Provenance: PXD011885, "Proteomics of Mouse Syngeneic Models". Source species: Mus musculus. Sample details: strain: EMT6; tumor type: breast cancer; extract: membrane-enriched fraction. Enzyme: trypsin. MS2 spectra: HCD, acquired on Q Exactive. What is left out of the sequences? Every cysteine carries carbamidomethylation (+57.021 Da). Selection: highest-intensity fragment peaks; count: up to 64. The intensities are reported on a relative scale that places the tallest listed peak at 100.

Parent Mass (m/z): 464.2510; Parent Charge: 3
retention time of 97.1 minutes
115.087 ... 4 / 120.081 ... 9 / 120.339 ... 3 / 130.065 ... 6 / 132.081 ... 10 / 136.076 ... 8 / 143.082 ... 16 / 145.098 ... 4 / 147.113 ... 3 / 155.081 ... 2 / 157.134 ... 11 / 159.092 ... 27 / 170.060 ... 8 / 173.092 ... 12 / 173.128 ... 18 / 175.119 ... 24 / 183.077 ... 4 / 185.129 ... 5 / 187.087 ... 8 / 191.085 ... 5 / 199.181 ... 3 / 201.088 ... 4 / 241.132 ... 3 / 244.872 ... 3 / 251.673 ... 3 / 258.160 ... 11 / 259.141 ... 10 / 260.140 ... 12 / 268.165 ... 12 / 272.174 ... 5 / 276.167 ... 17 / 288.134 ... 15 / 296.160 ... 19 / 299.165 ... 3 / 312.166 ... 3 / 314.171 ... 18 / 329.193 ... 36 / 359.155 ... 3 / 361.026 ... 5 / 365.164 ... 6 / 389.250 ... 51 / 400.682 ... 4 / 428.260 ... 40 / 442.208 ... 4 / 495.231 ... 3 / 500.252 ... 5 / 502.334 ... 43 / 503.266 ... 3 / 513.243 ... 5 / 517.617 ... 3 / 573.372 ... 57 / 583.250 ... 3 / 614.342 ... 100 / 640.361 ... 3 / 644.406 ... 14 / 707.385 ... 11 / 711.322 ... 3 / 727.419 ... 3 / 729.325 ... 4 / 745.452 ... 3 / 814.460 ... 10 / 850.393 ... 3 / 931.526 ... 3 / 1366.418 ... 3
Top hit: TWTAADTAALITR 0.99
Modified residues: none; Calculated mass: 1389.7252 Da; Explained intensity: 40%; Cleavages seen: 9 of 12; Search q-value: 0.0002; Neutral mass: 1389.731 Da; Order taken from the database: T1-W2, T3-A4, A5-D6
What each peak is:
115.087 ... 4 [?] / 120.081 ... 9 [?] / 120.339 ... 3 [?] / 130.065 ... 6 [?] / 132.081 ... 10 [?] / 136.076 ... 8 [?] / 143.082 ... 16 [?] / 145.098 ... 4 [?] / 147.113 ... 3 [?] / 155.081 ... 2 [?] / 157.134 ... 11 [?] / 159.092 ... 27 [imm. W] / 170.060 ... 8 [?] / 173.092 ... 12 [?] / 173.128 ... 18 [?] / 175.119 ... 24 [y1] / 183.077 ... 4 [?] / 185.129 ... 5 [?] / 187.087 ... 8 [?] / 191.085 ... 5 [?] / 199.181 ... 3 [?] / 201.088 ... 4 [?] / 241.132 ... 3 [?] / 244.872 ... 3 [?] / 251.673 ... 3 [y4++] / 258.160 ... 11 [y2-H2O] / 259.141 ... 10 [y2-NH3] / 260.140 ... 12 [a2] / 268.165 ... 12 [?] / 272.174 ... 5 [?] / 276.167 ... 17 [y2] / 288.134 ... 15 [b2] / 296.160 ... 19 [?] / 299.165 ... 3 [?] / 312.166 ... 3 [?] / 314.171 ... 18 [?] / 329.193 ... 36 [?] / 359.155 ... 3 [internal TAAD] / 361.026 ... 5 [?] / 365.164 ... 6 [?] / 389.250 ... 51 [y3] / 400.682 ... 4 [?] / 428.260 ... 40 [?] / 442.208 ... 4 [b4-H2O] / 495.231 ... 3 [?] / 500.252 ... 5 [?] / 502.334 ... 43 [y4] / 503.266 ... 3 [?] / 513.243 ... 5 [b5-H2O] / 517.617 ... 3 [?] / 573.372 ... 57 [y5] / 583.250 ... 3 [?] / 614.342 ... 100 [?] / 640.361 ... 3 [?] / 644.406 ... 14 [y6] / 707.385 ... 11 [?] / 711.322 ... 3 [?] / 727.419 ... 3 [?] / 729.325 ... 4 [b7-H2O] / 745.452 ... 3 [y7] / 814.460 ... 10 [?] / 850.393 ... 3 [?] / 931.526 ... 3 [y9] / 1366.418 ... 3 [?]